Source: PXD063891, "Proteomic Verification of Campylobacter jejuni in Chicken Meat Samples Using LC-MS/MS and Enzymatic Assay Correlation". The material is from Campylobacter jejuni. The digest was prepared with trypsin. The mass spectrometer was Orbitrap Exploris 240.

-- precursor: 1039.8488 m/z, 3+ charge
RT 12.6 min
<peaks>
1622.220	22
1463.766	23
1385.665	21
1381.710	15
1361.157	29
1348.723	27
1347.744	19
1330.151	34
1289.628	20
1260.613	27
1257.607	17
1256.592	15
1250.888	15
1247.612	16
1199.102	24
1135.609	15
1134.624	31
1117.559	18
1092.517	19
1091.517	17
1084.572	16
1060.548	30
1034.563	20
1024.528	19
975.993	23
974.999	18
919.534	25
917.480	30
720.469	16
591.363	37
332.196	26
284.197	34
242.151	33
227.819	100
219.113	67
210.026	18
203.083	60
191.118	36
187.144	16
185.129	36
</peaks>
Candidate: AFIQFDYNAVDGGTGVDNVTNAEKGLFVR, fairly high, 90%
Chemical formula: C139H209N37O45 | Monoisotopic mass: 3116.5203 Da | Mass error: +1.4 ppm | Intensity explained: 30% | Observed mass: 3116.525 Da
Fragment annotation: 219.113: b2, 591.363: y5, 191.118: a2, 1134.624: y10, 917.480: y18²⁺, 332.196: b3, 919.534: y8, 1024.528: y20²⁺, 1347.744: y12, 974.999: y19²⁺, 1247.612: y24-NH3²⁺